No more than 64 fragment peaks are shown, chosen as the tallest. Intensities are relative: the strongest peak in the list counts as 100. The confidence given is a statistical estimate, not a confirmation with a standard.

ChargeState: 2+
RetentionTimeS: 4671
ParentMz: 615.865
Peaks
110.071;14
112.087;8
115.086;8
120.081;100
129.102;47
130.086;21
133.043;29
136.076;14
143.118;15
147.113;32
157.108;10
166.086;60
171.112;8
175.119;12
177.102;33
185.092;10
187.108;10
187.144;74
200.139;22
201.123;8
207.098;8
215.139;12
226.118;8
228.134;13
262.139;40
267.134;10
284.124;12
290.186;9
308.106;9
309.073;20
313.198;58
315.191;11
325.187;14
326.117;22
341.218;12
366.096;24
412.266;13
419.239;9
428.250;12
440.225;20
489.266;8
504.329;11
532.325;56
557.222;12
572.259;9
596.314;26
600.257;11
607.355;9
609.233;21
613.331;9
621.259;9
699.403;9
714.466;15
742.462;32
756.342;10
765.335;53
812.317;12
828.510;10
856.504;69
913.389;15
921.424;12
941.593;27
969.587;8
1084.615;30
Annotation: 112.087 (imm R-NH3); 129.102 (y1-H2O); 130.086 (y1-NH3); 136.076 (imm Y); 147.113 (y1); 262.139 (y2); 315.191 (b5(2+)); 325.187 (int. PLN); 341.218 (int. LNI); 419.239 (b3); 489.266 (y4); 504.329 (a4); 532.325 (b4); 607.355 (p-NH3(2+)); 699.403 (y6); 714.466 (a6); 742.462 (b6); 828.510 (a7); 856.504 (b7); 941.593 (a8); 969.587 (b8); 1084.615 (b9)
Possible peptides:
1. RYVLPLNIDK (0.99)
PTMs: none; Molecular formula: C57H95N15O15; Calculated mass: 1229.7132 Da; Bonds covered: 7 of 9; Protein: Retinoid isomerohydrolase (RPE65, Q28175); Location: 367-376; Protein's organism: Bos taurus; Neutral mass: 1229.715 Da; Residues whose order the peaks leave open: R1-V3

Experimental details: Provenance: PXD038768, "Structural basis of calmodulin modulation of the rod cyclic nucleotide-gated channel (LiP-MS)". The sample is from Bos taurus. Protease for the digest: trypsin. Spectra were acquired by HCD fragmentation; the instrument was Orbitrap Exploris 480.